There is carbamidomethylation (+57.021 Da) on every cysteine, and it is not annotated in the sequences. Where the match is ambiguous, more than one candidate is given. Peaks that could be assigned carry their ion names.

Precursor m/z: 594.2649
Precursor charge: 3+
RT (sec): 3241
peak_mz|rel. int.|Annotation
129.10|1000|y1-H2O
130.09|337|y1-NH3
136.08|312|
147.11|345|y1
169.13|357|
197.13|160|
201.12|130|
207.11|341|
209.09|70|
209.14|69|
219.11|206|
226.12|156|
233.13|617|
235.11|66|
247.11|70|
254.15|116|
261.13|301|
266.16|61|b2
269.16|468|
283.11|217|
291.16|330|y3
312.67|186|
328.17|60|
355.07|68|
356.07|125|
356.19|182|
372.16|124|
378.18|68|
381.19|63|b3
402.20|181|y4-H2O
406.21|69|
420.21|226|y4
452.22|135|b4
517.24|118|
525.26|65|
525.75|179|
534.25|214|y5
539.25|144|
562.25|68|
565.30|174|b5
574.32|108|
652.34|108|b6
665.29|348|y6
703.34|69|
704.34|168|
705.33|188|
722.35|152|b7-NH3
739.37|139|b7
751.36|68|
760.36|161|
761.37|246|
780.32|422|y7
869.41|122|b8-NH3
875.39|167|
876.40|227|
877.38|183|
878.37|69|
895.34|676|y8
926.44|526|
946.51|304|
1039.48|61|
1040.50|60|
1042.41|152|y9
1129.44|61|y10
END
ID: HKDAISSFDDMNEGSK (99%)
Monoisotopic mass: 1779.7734 Da; Precursor error: -0.3 ppm; Bonds covered: 13 of 15; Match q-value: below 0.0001; Measured neutral mass: 1779.773 Da; Residues whose order the peaks leave open: H1-K2, G14-S15
Probable co-eluting peptide: M[+15.9949]YDGPLDCAK, charge 2, m/z 593.25; its peaks: 378.18: y3, 703.34: y6, 760.36: y7, 875.39: y8

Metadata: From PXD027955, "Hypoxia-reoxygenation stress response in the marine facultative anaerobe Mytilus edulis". Organism of origin: Mytilus edulis. The sample: material: digestive gland mitochondria; extract: phosphoprotein enrichment; treatment: normoxic control. The proteins underwent trypsin digestion. MS/MS acquired on Q Exactive.